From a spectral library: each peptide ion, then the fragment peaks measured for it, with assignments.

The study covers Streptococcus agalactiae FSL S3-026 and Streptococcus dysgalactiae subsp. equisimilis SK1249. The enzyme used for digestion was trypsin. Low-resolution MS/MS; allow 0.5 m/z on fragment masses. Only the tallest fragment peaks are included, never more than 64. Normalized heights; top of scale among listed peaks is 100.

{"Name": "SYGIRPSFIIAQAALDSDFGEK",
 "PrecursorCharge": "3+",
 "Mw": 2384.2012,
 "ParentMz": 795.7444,
 "peaks": [[333.1, 26, "y3"], [480.2, 92, "y4"], [595.3, 33, "y5"], [603.5, 13, "b11++"], [616.5, 12], [633.2, 15], [638.3, 10], [651.1, 28], [667.6, 23, "b12++"], [682.2, 89, "y6"], [683.2, 16, "y6 13C"], [695.1, 10], [703.1, 91, "b13++"], [704.0, 30], [729.2, 19], [730.2, 19], [738.7, 100, "b14++"], [739.6, 33], [748.2, 13], [751.4, 12], [752.3, 9], [759.5, 10], [761.4, 14, "b7"], [769.3, 11], [772.1, 18], [773.5, 33], [774.6, 16], [775.5, 12], [776.3, 15], [777.2, 25], [778.2, 25], [779.3, 80], [780.3, 53], [781.2, 39], [782.2, 37], [783.2, 29], [783.9, 25], [784.8, 42], [785.6, 47], [786.7, 37], [852.7, 68, "b16++"], [853.6, 27], [862.0, 13], [896.2, 58, "b17++"], [897.2, 17], [910.5, 41, "y8"], [911.5, 19, "y8 13C"], [948.1, 9], [953.8, 23, "b18++"], [954.7, 15], [960.5, 10], [979.4, 11], [981.4, 29, "y9"], [982.4, 24], [985.1, 11], [996.6, 10], [1027.3, 70, "b19++"], [1028.2, 27], [1052.4, 12, "y10"], [1055.7, 17, "b20++"], [1056.7, 12], [1081.8, 9], [1120.3, 51, "b21++"], [1121.2, 28]]}
Estimated confidence: 99%